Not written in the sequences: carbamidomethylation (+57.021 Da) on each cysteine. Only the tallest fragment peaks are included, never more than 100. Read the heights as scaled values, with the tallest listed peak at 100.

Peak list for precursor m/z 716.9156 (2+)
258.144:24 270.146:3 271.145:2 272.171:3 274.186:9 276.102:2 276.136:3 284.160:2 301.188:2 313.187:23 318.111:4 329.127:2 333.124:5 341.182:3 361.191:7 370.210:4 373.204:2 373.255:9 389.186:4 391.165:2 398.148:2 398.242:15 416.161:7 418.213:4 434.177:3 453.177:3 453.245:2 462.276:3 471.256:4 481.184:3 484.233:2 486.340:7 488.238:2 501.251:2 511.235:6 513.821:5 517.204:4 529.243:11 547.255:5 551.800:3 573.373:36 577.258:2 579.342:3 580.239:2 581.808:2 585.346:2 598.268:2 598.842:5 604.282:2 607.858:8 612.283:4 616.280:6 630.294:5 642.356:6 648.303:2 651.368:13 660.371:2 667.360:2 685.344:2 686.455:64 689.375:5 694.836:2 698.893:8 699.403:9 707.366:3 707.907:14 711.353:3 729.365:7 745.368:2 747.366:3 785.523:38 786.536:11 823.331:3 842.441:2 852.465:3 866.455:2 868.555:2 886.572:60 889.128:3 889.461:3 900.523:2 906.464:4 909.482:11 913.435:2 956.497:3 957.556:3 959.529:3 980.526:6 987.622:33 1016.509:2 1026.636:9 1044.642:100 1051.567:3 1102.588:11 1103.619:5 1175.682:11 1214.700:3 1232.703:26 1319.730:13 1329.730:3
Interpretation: LSGMGTTVISLVVR, high, 99%
Chemical formula: C62H113N17O19S | Calculated monoisotopic mass: 1431.8119 Da | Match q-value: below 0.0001 | Observed mass: 1431.817 Da
Peak labels:
  258.144 b3
  274.186 y2
  276.102 SGM internal
  333.124 SGMG internal
  361.191 a4
  373.255 y3
  389.186 b4
  391.165 MGTT internal
  486.340 y4
  513.821 y10-H2O(2+)
  529.243 b6-H2O
  547.255 b6
  573.373 y5
  579.342 y11-H2O(2+)
  630.294 b7-H2O
  648.303 b7
  651.368 y13-H2O(2+)
  660.371 y13(2+)
  686.455 y6
  707.907 p-H2O(2+)
  729.365 b8-H2O
  747.366 b8
  785.523 y7
  842.441 b9-H2O
  868.555 y8-H2O
  886.572 y8
  987.622 y9
  1026.636 y10-H2O
  1044.642 y10
  1175.682 y11
  1214.700 y12-H2O
  1232.703 y12
  1319.730 y13
Apparently also in the isolation window: MDAYVDQFQAAGGSFVMLAK, charge 3, m/z 717.01; its peaks: b3 318.111, y4 462.276, b7 823.331, y8 852.465, y9 909.482, y10 980.526, y11 1051.567

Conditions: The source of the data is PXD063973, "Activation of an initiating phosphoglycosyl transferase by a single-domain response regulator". Origin (species): Myxococcus xanthus DK 1622. Recorded for this sample: strain: DK1622 background; material: cells. Digested with trypsin. Fragment spectra were generated by HCD and measured on Orbitrap Exploris 480.